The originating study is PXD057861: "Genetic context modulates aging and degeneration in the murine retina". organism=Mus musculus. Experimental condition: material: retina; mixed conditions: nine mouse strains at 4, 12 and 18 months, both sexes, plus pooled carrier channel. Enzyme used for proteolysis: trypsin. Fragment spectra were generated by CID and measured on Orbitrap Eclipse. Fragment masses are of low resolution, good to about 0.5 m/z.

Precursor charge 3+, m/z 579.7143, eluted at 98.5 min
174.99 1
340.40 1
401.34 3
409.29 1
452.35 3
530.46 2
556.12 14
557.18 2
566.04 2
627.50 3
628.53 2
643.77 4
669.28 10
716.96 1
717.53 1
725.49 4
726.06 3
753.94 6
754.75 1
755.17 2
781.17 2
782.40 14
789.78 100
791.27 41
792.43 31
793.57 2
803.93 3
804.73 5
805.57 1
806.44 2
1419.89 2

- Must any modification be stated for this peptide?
  Yes, specifically a TMTpro tag on the N-terminus and a TMTpro tag on K4.

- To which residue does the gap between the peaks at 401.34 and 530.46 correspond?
  The gap amounts to 129.12; the matching residue is glutamate (E) at residue mass 129.04.

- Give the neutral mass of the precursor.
  Neutral mass = 3 × (m/z − 1.00728) = 1736.121 Da.

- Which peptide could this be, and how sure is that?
  (+304.21)-FLLK(+304.21)PELLR (confidence 99%)

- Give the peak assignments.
  401.34 y3, 452.35 b1, 530.46 y4, 556.12 b4++, 627.50 y5, 643.77 y8++, 669.28 b6++, 725.49 b7++, 782.40 b8++

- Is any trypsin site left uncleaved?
  None were missed.

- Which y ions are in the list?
  y3, y4, y5 and y8.